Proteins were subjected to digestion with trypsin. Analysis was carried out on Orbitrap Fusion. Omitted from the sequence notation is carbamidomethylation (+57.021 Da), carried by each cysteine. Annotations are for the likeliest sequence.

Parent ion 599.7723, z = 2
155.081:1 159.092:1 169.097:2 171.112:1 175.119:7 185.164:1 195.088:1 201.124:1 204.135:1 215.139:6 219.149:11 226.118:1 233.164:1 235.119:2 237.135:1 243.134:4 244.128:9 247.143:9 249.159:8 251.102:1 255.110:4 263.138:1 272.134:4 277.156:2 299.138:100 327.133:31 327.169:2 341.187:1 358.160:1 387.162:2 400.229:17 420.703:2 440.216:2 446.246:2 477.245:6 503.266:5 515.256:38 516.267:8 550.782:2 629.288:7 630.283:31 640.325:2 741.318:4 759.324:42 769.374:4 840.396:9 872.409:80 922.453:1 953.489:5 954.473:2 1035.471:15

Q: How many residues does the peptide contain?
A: Length: 10 residues.

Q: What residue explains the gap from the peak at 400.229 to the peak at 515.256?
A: Observed difference: 115.027. Matching residue: aspartate (D). Residue mass: 115.027.

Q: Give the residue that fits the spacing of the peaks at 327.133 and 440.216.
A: Gap of 113.083 observed, consistent with residue mass 113.084 for leucine or isoleucine (L/I).

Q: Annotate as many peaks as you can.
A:
244.128	y3 +PAG
400.229	y4 +R
515.256	y5 +D
630.283	y6 +D
759.324	y7 +E
872.409	y8 +L
1035.471	y9 +Y
327.133	b2 +YY
440.216	b3 +L
226.118	y3-H2O
741.318	y7-H2O
299.138	a2
169.097	PA internal
215.139	LE-CO internal
243.134	LE internal
249.159	YL-CO internal
272.134	DR internal
277.156	YL internal
358.160	LED internal
387.162	DDR internal

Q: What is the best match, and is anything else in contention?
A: YYLEDDRPAG
Chance of being right: 0.99

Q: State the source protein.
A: NAD-dependent epimerase/dehydratase domain-containing protein (SPO2421, Q5LQR7, Ruegeria pomeroyi), residues 313 to 322.

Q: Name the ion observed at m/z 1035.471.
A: m/z 1035.471 is assigned as y9, that is, the last 9 residues (YLEDDRPAG), charge 1+.